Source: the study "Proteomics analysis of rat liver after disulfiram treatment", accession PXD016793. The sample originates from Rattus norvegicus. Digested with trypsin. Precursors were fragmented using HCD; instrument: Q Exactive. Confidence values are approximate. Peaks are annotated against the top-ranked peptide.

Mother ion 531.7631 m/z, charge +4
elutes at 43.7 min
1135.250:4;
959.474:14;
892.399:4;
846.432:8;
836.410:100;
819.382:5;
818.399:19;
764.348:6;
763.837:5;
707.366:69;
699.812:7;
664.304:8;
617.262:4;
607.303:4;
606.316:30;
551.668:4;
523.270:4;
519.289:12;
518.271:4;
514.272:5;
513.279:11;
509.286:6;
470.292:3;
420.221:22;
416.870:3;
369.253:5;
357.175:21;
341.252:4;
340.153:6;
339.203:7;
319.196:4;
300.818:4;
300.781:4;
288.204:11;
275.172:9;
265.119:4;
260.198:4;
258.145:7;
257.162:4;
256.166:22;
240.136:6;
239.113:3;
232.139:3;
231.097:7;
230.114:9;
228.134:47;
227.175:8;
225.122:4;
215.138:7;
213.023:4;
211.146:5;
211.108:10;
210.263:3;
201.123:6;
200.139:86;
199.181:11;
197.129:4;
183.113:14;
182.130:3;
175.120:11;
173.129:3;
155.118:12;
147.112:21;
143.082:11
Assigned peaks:
y1 +K 147.112
y2 +Q 275.172
y4 +PH 509.286
y11++ 664.304
y12++ +A 699.812
y13++ +Q 763.837
b2 +AA 143.082
b3 +L 256.166
b4 +L 369.253
b5 +T 470.292
y2-H2O 257.162
y2-NH3 258.145
a4 341.252
Top candidate: AALLTQQADSSEDREPHQK [good]
Mods: none | Calculated mass: 2123.0243 Da | Precursor mass error: -0.5 ppm | Bond coverage: 10 of 18 | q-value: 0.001 | Source protein: Zinc phosphodiesterase ELAC protein 2 (Elac2, Q8CGS5) | Position in protein: 791-809 | Species: Rattus norvegicus | Neutral mass: 2123.023 Da | Order taken from the database: D9-E15, P16-H17